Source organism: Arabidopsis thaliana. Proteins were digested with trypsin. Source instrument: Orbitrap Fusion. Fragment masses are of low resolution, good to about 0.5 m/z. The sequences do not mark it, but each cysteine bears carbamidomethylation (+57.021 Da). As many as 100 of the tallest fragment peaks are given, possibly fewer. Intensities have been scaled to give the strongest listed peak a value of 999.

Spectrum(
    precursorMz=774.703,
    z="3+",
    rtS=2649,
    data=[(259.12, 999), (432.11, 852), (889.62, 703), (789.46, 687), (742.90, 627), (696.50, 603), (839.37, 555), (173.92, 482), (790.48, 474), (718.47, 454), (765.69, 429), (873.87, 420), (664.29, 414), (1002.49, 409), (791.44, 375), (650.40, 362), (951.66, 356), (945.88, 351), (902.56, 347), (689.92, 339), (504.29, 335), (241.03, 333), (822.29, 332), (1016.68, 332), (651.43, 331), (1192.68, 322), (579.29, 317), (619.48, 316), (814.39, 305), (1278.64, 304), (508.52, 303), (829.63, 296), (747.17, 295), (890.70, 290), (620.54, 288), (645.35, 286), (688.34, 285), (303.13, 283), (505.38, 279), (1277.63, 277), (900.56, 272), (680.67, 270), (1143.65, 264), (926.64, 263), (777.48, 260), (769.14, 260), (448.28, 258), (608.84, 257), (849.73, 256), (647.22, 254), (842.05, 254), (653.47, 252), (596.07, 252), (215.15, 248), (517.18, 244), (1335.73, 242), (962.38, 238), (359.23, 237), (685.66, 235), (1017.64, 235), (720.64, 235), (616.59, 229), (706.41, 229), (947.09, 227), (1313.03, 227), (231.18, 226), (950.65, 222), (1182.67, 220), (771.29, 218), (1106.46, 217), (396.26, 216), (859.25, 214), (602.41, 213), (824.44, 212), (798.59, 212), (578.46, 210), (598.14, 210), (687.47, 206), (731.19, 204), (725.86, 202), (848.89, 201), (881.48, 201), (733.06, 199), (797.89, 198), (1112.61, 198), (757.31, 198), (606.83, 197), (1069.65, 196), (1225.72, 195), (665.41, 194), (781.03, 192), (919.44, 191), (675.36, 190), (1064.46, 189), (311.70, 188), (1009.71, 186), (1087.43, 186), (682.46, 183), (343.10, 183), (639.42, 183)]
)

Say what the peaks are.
[(432.11, "b3"), (889.62, "y16^2"), (789.46, "y7"), (696.50, "y12^2"), (839.37, "y15^2"), (173.92, "b1"), (718.47, "y6"), (951.66, "b17-H2O^2"), (945.88, "y17^2"), (902.56, "y8"), (504.29, "y4"), (1016.68, "y9"), (619.48, "y5"), (303.13, "b2"), (1277.63, "y11"), (1017.64, "y9 13C"), (757.31, "b6-H2O"), (639.42, "y11^2")]

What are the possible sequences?
1. [Acetyl]-MEEITEGVNNM[Oxidation]NLAVDTQKK: 0.99

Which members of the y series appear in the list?
y4, y5, y6, y7, y8, y9, y11, y12, y15, y16 and y17.

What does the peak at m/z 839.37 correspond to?
Ion y15^2 is the peak at m/z 839.37: the last 15 residues (EGVNNMNLAVDTQKK), charge 2+.

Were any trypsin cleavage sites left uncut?
1 left uncut: after K19.

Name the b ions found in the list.
b1, b2 and b3.